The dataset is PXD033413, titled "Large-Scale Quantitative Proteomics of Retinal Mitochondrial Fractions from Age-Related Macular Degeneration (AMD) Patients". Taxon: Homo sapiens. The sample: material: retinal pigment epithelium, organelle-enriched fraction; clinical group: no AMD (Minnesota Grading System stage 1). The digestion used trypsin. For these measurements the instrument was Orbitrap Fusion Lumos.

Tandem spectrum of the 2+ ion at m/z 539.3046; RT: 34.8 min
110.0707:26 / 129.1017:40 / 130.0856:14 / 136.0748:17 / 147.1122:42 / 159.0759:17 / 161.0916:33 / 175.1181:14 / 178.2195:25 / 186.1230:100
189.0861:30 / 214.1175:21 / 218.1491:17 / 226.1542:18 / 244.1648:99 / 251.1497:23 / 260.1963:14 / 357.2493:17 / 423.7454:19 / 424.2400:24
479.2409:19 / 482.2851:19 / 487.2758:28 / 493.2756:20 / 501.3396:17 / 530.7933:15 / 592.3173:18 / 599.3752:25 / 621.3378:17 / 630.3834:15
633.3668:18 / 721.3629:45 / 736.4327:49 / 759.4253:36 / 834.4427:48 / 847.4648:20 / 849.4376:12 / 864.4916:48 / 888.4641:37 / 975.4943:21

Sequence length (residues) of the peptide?
Peptide length = 9 residues.

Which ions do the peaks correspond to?
y1 at 147.11; y2 at 244.16; y3 at 357.25; y5 at 599.38; y6 at 736.43; y7 at 864.49; y8++ at 482.29; b2 at 214.12; b4 at 479.24; b5 at 592.32; b6 at 721.36; b7 at 834.44; y1-H2O at 129.10; y1-NH3 at 130.09; y2-H2O at 226.15; y7-NH3 at 847.46; y7-H2O++ at 423.75; y7-NH3++ at 424.24; a2 at 186.12; precursor-NH3++ at 530.79; int. HL at 251.15; int. HLEL at 493.28; immonium H at 110.07

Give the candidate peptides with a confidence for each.
1) NVQHLELPK (high)